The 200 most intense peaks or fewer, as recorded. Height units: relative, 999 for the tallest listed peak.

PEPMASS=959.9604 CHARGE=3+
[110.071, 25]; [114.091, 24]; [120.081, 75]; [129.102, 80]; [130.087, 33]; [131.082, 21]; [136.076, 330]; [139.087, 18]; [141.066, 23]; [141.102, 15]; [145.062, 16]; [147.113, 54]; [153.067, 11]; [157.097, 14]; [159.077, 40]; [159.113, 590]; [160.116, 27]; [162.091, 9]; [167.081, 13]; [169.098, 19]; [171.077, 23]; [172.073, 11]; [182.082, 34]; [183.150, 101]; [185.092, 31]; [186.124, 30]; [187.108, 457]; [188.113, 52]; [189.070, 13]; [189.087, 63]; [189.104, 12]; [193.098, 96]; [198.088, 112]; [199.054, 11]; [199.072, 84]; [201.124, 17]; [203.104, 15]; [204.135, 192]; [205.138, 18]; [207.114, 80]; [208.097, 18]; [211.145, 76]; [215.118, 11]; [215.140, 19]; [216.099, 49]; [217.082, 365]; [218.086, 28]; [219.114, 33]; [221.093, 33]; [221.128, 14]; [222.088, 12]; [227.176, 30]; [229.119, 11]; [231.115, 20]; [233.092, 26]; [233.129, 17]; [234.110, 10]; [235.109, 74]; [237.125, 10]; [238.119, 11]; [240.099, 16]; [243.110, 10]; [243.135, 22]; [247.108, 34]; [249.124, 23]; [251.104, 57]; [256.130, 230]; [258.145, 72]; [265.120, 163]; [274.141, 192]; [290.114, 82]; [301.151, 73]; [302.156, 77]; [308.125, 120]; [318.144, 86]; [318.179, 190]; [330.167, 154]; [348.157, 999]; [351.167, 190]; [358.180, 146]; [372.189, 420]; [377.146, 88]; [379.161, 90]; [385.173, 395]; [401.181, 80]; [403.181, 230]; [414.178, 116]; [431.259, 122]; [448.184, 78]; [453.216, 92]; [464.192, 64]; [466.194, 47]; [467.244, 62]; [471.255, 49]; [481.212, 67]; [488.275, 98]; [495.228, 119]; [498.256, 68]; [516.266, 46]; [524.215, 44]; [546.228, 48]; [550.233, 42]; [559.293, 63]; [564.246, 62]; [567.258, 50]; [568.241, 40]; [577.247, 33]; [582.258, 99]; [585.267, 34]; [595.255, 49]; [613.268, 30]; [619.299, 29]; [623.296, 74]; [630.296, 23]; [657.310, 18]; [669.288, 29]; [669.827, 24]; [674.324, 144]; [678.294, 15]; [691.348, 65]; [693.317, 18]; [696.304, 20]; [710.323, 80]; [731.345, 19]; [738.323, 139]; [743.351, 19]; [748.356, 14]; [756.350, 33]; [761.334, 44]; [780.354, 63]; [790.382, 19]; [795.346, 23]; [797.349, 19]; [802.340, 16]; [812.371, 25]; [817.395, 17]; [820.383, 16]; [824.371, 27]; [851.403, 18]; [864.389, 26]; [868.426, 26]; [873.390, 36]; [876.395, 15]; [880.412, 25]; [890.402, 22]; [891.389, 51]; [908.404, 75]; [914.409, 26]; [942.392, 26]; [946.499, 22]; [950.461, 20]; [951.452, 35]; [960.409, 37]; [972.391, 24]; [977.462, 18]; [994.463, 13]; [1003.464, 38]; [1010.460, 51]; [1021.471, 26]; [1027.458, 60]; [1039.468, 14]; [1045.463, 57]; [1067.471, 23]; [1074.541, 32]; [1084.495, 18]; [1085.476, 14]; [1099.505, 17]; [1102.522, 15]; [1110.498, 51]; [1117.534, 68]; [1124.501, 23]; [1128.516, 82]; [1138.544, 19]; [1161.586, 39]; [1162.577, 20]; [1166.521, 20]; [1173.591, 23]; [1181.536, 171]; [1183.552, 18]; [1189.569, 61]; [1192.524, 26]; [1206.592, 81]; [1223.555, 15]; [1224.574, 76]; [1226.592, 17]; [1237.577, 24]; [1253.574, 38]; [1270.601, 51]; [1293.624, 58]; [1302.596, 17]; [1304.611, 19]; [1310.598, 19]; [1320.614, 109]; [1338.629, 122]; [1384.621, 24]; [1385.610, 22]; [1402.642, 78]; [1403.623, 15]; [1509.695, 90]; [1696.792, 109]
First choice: ILVTISC(cam)ILVGVLLLFVLLLVVRRR (possible)
Neutral mass: 2876.859 Da
Peak assignments: imm. F (120.081), b2 (227.176)

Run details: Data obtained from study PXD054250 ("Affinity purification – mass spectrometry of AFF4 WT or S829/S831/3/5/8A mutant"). Enzyme: trypsin. Mass spectrometer used: Orbitrap Fusion Lumos. Where isotope peaks gave a fragment's charge, it was converted to its singly charged m/z.